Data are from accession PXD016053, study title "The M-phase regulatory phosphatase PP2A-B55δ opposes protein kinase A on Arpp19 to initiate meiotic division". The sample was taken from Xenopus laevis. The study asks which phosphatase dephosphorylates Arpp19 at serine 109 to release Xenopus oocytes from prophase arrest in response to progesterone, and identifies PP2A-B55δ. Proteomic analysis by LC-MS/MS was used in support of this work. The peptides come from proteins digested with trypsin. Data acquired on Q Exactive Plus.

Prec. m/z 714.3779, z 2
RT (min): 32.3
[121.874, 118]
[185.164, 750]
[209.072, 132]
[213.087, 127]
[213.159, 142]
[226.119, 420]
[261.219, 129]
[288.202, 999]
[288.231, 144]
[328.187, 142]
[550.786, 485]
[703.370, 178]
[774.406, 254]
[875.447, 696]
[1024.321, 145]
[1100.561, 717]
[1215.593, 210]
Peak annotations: [(288.202, "y2 +LR"), (703.370, "y6"), (774.406, "y7 +A"), (875.447, "y8 +T"), (1100.561, "y10 +PQ"), (550.786, "y10(2+)"), (1215.593, "y11 +D"), (213.159, "b2 +VI"), (328.187, "b3 +D"), (185.164, "a2"), (213.087, "int(DP)"), (226.119, "int(PQ)")]
Call: VIDPQTANSVDLR [99%]
Modifications: none
Theoretical neutral mass: 1426.7416 Da
Precursor error: -0.3 ppm
Share of listed intensity explained: 88%
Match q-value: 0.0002
Neutral mass: 1426.741 Da